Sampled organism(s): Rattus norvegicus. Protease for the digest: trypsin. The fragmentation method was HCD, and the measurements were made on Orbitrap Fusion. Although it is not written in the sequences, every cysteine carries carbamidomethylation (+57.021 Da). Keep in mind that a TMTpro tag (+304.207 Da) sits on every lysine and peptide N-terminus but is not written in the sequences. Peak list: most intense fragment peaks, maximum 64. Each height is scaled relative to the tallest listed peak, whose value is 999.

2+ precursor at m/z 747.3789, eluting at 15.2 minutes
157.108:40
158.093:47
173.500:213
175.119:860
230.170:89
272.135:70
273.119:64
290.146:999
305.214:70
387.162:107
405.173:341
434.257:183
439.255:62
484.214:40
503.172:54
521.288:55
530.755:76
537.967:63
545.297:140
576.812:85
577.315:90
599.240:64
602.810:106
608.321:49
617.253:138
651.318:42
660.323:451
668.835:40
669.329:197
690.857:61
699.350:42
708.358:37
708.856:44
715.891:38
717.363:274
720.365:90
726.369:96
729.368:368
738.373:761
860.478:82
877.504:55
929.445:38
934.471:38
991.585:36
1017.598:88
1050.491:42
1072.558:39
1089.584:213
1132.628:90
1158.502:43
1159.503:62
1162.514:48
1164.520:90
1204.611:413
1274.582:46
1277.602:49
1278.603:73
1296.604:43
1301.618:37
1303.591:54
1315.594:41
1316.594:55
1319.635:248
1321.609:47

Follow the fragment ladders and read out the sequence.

The precursor is at m/z 747.3789, its charge is 2+, and its neutral mass is 1492.743 Da.

The y-ion series, read from the C-terminus, with a start of 19.018 (water plus a proton):
y1 175.119: +156.101 = R
y2 290.146: +115.027 = D
y3 405.173: +115.027 = D
y5 617.253: +212.080 = a gap consistent with D + P
Delta (MH+ - last y): 876.50 = an unassigned stretch

b series, read from the N-terminus, starting from a proton (1.007):
b1 434.257: +433.250 = E with the terminal +304.21
b2 521.288: +87.031 = S
b3 608.321: +87.033 = S
b5 877.504: +269.183 = a gap consistent with L/I + R
b7 1089.584: +212.080 = a gap consistent with D + P
b8 1204.611: +115.027 = D
b9 1319.635: +115.024 = D
End of the b ladder to MH+ - H2O: 156.10 = R

From these steps alone: ESS{269.183}{212.080}DDR.

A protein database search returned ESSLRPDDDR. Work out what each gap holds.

269.183 = LR (calculated 269.185)
212.080 = PD (calculated 212.080)
The whole peptide comes to 1492.744 Da, against 1492.743 measured.

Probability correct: 0.99
Peak labels:
157.108	y1-H2O
158.093	y1-NH3
175.119	y1
272.135	y2-H2O
273.119	y2-NH3
290.146	y2
305.214	intact tag
387.162	y3-H2O
405.173	y3
434.257	b1
439.255	b5++
484.214	int(RPDD)
503.172	y4-NH3
521.288	b2
530.755	y9++
545.297	b7++
599.240	y5-H2O
602.810	b8++
608.321	b3
617.253	y5
651.318	b9-H2O++
660.323	b9++
738.373	precursor-H2O++
860.478	b5-NH3
877.504	b5
1072.558	b7-NH3
1089.584	b7
1204.611	b8
1301.618	b9-H2O
1319.635	b9